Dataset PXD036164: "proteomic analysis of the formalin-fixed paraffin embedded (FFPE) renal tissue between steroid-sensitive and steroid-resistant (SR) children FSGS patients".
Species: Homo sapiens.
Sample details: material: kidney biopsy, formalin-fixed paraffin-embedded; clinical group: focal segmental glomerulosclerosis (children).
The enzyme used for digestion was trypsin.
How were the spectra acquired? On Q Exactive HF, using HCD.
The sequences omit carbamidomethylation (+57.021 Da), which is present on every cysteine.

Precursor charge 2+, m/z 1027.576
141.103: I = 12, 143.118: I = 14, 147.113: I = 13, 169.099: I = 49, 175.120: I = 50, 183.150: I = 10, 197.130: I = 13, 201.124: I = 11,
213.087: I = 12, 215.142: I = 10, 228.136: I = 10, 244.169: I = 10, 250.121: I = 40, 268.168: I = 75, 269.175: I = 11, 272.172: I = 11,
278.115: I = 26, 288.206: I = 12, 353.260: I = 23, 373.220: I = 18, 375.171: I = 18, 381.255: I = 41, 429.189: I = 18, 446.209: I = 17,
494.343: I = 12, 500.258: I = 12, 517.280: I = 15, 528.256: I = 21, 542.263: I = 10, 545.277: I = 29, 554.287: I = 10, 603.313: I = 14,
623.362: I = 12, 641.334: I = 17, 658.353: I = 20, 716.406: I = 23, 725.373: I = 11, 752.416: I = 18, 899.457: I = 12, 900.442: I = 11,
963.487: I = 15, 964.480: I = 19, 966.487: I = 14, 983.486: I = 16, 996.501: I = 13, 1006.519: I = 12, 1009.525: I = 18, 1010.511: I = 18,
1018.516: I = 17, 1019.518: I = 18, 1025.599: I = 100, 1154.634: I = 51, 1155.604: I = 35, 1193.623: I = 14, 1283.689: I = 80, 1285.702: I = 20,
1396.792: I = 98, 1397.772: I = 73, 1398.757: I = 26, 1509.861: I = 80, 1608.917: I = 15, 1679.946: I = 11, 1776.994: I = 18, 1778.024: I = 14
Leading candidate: NYPAVIIQ[Deamidated]EPLVLTEPTR
Certainty: 98%
PTMs: deamidation on Q8 | Molecular formula: C94H152N22O29 | Monoisotopic mass: 2053.1096 Da | Share of listed intensity explained: 57% | Bond coverage: 12 of 17 | Taxon: Homo sapiens
Marked peaks:
141.103: I = 12 int(PA-28), 143.118: I = 14 ?, 147.113: I = 13 ?, 169.099: I = 49 int(PA), 175.120: I = 50 y1, 183.150: I = 10 ?, 197.130: I = 13 int(LT-18), 201.124: I = 11 ?,
213.087: I = 12 ?, 215.142: I = 10 int(LT), 228.136: I = 10 ?, 244.169: I = 10 ?, 250.121: I = 40 a2, 268.168: I = 75 int(PAV), 269.175: I = 11 ?, 272.172: I = 11 ?,
278.115: I = 26 b2, 288.206: I = 12 ?, 353.260: I = 23 ?, 373.220: I = 18 y3, 375.171: I = 18 b3, 381.255: I = 41 ?, 429.189: I = 18 ?, 446.209: I = 17 b4,
494.343: I = 12 ?, 500.258: I = 12 ?, 517.280: I = 15 a5, 528.256: I = 21 ?, 542.263: I = 10 ?, 545.277: I = 29 b5, 554.287: I = 10 ?, 603.313: I = 14 y5,
623.362: I = 12 ?, 641.334: I = 17 b6-17, 658.353: I = 20 b6, 716.406: I = 23 y6, 725.373: I = 11 ?, 752.416: I = 18 ?, 899.457: I = 12 ?, 900.442: I = 11 ?,
963.487: I = 15 ?, 964.480: I = 19 ?, 966.487: I = 14 ?, 983.486: I = 16 ?, 996.501: I = 13 ?, 1006.519: I = 12 ?, 1009.525: I = 18 ?, 1010.511: I = 18 ?,
1018.516: I = 17 ?, 1019.518: I = 18 ?, 1025.599: I = 100 y9, 1154.634: I = 51 y10, 1155.604: I = 35 ?, 1193.623: I = 14 ?, 1283.689: I = 80 y11, 1285.702: I = 20 ?,
1396.792: I = 98 y12, 1397.772: I = 73 ?, 1398.757: I = 26 ?, 1509.861: I = 80 y13, 1608.917: I = 15 y14, 1679.946: I = 11 y15, 1776.994: I = 18 y16, 1778.024: I = 14 ?